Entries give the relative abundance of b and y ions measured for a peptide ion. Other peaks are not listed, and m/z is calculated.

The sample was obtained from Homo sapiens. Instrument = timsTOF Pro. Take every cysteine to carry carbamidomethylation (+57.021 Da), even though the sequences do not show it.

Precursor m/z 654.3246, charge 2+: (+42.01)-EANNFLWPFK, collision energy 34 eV
294.181 <33>(y(2))  357.140 <23>(b(3))  391.234 <100>(y(3))  471.183 <21>(b(4))  577.313 <92>(y(4))  618.252 <38>(b(5))  690.397 <27>(y(5))  731.336 <16>(b(6))
837.466 <13>(y(6))  951.509 <17>(y(7))  1014.468 <27>(b(8))  1065.552 <20>(y(8))  1136.589 <10>(y(9))

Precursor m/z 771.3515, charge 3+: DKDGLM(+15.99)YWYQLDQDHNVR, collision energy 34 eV
244.129 <38>(b(2))  263.148 <47>(y(4)(2+))  274.187 <31>(y(2))  320.662 <34>(y(5)(2+))  359.156 <46>(b(3))  384.691 <17>(y(6)(2+))  388.230 <70>(y(3))  416.178 <30>(b(4))
420.184 <49>(b(7)(2+))  442.204 <57>(y(7)(2+))  498.746 <34>(y(8)(2+))  513.224 <58>(b(8)(2+))  525.289 <43>(y(4))  529.262 <27>(b(5))  562.776 <7>(y(9)(2+))  594.755 <21>(b(9)(2+))
640.316 <76>(y(5))  644.307 <100>(y(10)(2+))  658.784 <27>(b(10)(2+))  676.297 <34>(b(6))  715.326 <24>(b(11)(2+))  737.347 <68>(y(11)(2+))  768.375 <47>(y(6))  772.840 <22>(b(12)(2+))
818.879 <44>(y(12)(2+))  839.360 <60>(b(7))  883.402 <64>(y(7))  892.396 <33>(y(13)(2+))  894.383 <25>(b(14)(2+))  948.939 <49>(y(14)(2+))  977.449 <34>(y(15)(2+))  996.486 <81>(y(8))
1019.934 <18>(b(16)(2+))  1025.440 <22>(b(8))  1034.963 <60>(y(16)(2+))  1124.544 <51>(y(9))  1188.503 <27>(b(9))  1287.608 <20>(y(10))  1316.562 <26>(b(10))  1473.687 <17>(y(11))
1544.673 <22>(b(12))  1672.731 <5>(b(13))

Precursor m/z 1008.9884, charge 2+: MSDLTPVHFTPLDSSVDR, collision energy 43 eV
447.191 <64>(b(4))  476.246 <41>(y(4))  548.238 <100>(b(5))  563.278 <65>(y(5))  678.305 <27>(y(6))  888.442 <35>(y(8))  989.490 <27>(y(9))  1028.487 <50>(b(9))
1129.535 <38>(b(10))  1136.558 <51>(y(10))  1273.617 <49>(y(11))  1469.738 <13>(y(13))

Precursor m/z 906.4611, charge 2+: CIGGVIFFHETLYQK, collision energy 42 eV
274.122 <56>(b(2))  275.171 <46>(y(2))  331.143 <67>(b(3))  388.165 <87>(b(4))  438.235 <17>(y(3))  487.233 <91>(b(5))  551.319 <49>(y(4))  600.317 <100>(b(6))
652.366 <60>(y(5))  747.386 <36>(b(7))  781.409 <73>(y(6))  918.468 <60>(y(7))  1031.513 <47>(b(9))  1065.536 <60>(y(8))  1160.556 <69>(b(10))  1212.605 <91>(y(9))
1261.603 <48>(b(11))  1325.689 <51>(y(10))  1374.688 <30>(b(12))  1537.751 <26>(b(13))  1538.800 <30>(y(13))